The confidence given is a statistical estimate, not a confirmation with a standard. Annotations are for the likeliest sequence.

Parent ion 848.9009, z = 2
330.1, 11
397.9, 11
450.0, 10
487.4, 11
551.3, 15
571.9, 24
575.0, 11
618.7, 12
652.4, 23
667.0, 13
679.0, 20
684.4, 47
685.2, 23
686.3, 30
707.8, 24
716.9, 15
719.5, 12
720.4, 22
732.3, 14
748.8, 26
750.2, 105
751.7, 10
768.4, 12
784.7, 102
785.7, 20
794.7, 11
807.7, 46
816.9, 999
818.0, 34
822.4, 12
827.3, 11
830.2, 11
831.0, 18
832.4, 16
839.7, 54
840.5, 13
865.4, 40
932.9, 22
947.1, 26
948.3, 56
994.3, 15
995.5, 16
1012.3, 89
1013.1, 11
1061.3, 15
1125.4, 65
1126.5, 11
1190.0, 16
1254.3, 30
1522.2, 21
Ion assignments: 750.2 [y6], 865.4 [y7 +D], 1012.3 [y8 +M[+15.9949]], 1125.4 [y9 +I], 1254.3 [y10 +E], 684.4 [y11++ +I], 748.8 [y12++ +E], 571.9 [b5], 947.1 [b8 +IM[+15.9949]D], 839.7 [prec-H2O++], 1013.1 [y8 M+1], 1126.5 [y9 M+1]
Peptide call: AEEIEIM[+15.9949]DAQTM[+15.9949]KR
P(correct): 0.99
Mods: oxidation on M7 and oxidation on M12
Chemical formula: C68H117N19O27S2
Monoisotopic mass: 1695.7808 Da
Error: +3.8 ppm
Intensity explained: 23%
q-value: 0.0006
Protein's organism: Trichococcus patagoniensis
Observed mass: 1695.787 Da

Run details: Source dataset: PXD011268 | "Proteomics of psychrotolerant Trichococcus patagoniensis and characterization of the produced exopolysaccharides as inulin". Species sampled: Trichococcus patagoniensis. Sample details: strain: DSM 18806T; material: cells; treatment: growth at 0 °C; extract: French press lysate, in-gel tryptic digest; fraction: gel slice d. Cleaved with trypsin. Fragment spectra were generated by CID and measured on LTQ Orbitrap. Expect fragment mass errors of up to 0.5 m/z.